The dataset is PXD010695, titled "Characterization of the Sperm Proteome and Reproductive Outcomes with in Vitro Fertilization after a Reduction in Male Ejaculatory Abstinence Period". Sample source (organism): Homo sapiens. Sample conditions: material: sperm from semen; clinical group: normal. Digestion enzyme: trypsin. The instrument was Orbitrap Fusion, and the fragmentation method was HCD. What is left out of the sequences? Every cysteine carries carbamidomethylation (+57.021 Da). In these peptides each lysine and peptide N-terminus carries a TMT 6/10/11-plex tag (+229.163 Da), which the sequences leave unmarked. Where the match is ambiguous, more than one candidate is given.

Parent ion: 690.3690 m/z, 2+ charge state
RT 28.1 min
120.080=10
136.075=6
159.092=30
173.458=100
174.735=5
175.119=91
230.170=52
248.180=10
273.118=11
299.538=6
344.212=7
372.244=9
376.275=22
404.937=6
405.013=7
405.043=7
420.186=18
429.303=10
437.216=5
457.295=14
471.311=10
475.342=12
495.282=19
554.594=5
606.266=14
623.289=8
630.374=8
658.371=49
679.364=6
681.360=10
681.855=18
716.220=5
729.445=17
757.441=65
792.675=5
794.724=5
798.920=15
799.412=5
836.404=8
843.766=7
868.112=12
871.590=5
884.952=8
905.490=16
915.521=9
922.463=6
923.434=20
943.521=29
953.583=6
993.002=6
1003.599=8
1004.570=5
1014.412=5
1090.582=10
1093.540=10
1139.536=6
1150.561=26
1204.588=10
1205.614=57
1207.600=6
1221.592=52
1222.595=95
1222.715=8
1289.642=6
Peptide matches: {"GGISNVWFDR": "99%"}
Modified residues: only the fixed ones; Elemental formula: C60[13C]4H95N16[15N]O17; Monoisotopic mass: 1378.7196 Da; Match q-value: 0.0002; Protein's organism: Homo sapiens; Neutral mass: 1378.723 Da
Peak identities: 175.119 (y1), 437.216 (y3), 623.289 (y4), 836.404 (y6), 923.434 (y7), 1093.540 (y9), 344.212 (b2), 457.295 (b3), 658.371 (b5), 757.441 (b6), 943.521 (b7), 1090.582 (b8), 1205.614 (b9), 273.118 (y2-NH3), 420.186 (y3-NH3), 606.266 (y4-NH3), 429.303 (a3), 630.374 (a5), 729.445 (a6), 915.521 (a7), 681.360 (prec-H2O 2+), 681.855 (prec-NH3 2+), 120.080 (Imm-F), 159.092 (Imm-W), 230.170 (intact tag)